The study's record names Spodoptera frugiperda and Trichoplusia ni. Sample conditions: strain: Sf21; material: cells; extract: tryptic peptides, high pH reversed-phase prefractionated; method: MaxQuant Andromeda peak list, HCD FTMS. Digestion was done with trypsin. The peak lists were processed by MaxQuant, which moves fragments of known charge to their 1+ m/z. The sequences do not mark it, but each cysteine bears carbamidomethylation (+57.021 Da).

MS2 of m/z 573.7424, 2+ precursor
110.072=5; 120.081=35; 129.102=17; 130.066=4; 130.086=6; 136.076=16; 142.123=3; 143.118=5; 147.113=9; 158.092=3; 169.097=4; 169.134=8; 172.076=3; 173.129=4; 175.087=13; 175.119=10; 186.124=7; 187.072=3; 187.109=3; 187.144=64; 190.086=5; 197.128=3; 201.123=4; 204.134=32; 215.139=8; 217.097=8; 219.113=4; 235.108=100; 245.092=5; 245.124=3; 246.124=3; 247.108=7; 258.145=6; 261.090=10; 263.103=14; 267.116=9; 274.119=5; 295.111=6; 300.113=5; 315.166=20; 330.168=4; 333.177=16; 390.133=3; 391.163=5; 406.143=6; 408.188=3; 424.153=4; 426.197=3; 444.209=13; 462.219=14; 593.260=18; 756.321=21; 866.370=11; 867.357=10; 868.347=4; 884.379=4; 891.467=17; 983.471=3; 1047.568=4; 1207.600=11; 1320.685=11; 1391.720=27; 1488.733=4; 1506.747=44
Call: DFQYMEEGK, confident
Share of listed intensity explained: 57% | Bond coverage: 7 of 8 | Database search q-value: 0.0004 | Neutral mass: 1145.470 Da
Fragment ions: {"imm. F": 120.081, "y1-H2O": 129.102, "y1-NH3": 130.086, "imm. Y": 136.076, "y1": 147.113, "y2-H2O": 186.124, "int. EG": 187.072, "y2-NH3": 187.109, "y2": 204.134, "a2": 235.108, "b2-H2O": 245.092, "int. ME": 261.090, "b2": 263.103, "int. YM-CO": 267.116, "int. YM": 295.111, "y3-H2O": 315.166, "y3": 333.177, "int. MEE": 390.133, "b3": 391.163, "int. YME-H2O": 406.143, "int. YME": 424.153, "y4-H2O": 444.209, "y4": 462.219, "y5": 593.260, "y6": 756.321, "y7-H2O": 866.370, "y7-NH3": 867.357, "y7": 884.379}